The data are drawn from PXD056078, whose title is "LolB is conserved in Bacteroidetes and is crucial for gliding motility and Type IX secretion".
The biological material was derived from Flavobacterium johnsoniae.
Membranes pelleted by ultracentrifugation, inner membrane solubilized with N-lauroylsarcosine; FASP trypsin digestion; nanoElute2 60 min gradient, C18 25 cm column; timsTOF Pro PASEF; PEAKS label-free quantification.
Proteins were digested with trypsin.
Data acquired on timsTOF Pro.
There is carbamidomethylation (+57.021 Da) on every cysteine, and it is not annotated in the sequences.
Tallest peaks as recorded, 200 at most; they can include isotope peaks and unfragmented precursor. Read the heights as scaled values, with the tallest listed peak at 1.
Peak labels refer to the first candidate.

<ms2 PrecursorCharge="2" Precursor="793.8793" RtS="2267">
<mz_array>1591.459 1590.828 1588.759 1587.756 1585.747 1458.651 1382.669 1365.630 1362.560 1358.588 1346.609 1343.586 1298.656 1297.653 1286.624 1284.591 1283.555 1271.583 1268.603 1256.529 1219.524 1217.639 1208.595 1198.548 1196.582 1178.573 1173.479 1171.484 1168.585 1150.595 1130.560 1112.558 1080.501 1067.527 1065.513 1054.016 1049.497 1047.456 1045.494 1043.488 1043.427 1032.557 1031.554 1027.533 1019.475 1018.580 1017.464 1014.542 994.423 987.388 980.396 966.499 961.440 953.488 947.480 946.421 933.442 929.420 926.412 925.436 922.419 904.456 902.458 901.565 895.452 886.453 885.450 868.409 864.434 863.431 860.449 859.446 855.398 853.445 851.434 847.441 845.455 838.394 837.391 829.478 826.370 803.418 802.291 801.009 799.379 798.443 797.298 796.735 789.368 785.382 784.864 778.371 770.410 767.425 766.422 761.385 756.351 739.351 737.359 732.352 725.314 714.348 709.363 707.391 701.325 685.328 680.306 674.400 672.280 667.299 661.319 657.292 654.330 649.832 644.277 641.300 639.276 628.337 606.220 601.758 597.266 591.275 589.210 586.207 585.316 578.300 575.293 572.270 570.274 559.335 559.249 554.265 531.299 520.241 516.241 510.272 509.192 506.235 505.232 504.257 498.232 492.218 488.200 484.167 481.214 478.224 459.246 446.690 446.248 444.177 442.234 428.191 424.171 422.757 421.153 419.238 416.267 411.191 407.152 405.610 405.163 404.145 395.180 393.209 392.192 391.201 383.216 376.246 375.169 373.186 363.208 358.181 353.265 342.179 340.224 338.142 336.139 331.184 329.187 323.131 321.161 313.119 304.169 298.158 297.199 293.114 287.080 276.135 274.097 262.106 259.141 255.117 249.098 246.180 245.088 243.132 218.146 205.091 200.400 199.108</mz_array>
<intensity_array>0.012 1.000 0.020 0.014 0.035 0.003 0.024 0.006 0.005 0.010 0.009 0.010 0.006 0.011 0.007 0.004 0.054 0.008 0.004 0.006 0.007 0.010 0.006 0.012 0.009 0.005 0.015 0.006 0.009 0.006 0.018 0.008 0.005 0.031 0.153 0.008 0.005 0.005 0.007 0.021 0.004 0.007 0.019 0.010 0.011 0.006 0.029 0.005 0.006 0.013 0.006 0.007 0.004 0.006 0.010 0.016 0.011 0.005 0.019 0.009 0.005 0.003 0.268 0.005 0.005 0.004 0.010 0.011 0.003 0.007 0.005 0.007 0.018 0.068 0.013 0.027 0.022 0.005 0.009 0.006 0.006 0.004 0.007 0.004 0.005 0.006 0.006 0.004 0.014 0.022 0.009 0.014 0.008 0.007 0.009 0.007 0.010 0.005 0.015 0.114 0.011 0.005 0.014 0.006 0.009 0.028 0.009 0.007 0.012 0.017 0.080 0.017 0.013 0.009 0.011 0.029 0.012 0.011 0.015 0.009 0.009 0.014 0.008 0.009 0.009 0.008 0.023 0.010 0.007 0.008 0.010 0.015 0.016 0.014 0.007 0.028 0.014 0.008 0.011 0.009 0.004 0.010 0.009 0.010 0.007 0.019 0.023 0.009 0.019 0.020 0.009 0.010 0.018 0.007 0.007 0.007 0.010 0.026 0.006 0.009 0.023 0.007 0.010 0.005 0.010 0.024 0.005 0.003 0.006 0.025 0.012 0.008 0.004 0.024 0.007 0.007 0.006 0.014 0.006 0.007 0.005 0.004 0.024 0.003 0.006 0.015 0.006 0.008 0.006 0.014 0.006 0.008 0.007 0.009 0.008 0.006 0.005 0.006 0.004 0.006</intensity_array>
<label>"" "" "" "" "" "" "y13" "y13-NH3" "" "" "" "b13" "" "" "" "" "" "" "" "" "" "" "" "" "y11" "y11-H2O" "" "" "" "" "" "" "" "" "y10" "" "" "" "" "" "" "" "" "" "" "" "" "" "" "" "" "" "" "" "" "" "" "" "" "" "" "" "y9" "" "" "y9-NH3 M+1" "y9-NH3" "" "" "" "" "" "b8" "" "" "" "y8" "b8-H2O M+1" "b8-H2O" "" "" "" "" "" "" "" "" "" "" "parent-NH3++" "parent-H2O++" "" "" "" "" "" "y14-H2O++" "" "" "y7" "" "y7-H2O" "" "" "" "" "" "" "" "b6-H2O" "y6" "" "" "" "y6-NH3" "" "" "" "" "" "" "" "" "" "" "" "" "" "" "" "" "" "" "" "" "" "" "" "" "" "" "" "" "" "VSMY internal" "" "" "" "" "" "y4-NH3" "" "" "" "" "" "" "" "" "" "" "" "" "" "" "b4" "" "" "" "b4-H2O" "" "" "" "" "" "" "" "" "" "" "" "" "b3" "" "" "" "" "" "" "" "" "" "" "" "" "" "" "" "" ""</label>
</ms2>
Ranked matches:
- GFVSMYGLASDQSPK (prob. 99%)
Molecular formula: C70H107N17O23S | Calculated monoisotopic mass: 1585.7446 Da | Explained intensity: 24% | Bonds covered: 9 of 14